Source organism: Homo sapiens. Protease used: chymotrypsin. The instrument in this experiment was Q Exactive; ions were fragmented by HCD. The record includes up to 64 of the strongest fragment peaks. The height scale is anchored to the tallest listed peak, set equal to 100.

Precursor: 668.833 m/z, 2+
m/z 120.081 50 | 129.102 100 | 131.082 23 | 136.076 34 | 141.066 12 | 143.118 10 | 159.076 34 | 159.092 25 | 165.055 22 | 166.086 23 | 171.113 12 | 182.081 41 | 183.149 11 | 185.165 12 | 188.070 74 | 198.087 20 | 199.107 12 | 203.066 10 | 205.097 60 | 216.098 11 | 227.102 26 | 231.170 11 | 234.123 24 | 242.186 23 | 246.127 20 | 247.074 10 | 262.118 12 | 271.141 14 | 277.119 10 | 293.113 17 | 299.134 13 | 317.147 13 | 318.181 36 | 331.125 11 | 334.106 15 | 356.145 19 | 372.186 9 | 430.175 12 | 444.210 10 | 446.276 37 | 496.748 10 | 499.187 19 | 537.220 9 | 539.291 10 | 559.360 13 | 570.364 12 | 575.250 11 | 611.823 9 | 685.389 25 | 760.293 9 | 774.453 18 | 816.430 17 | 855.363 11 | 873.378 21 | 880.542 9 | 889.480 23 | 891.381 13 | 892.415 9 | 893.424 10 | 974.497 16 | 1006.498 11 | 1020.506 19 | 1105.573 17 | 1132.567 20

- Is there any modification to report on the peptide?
  No, there is none to report.

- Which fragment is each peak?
  205.10,y_1
318.18,y_2
446.28,y_3
559.36,y_4
774.45,y_6
889.48,y_7
159.08,b_2
216.10,b_3
317.15,b_4
891.38,b_9
1132.57,b_11
141.07,b_2-H2O
198.09,b_3-H2O
299.13,b_4-H2O
430.18,b_5-H2O
760.29,b_8-H2O
873.38,b_9-H2O
131.08,a_2
331.13,internal DSQ
334.11,internal MDS
444.21,internal DSQI
159.09,imm. W

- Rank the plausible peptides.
  GTGTMDSQIKIW [0.99]

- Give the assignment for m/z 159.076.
  The signal at m/z 159.076 is annotated b_2: the first 2 residues (GT), charge 1+.

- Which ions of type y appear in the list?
  y1, y2, y3, y4, y6 and y7.

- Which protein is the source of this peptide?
  Pre-mRNA-processing factor 19 (PRPF19, Q9UMS4), residues 366 to 377.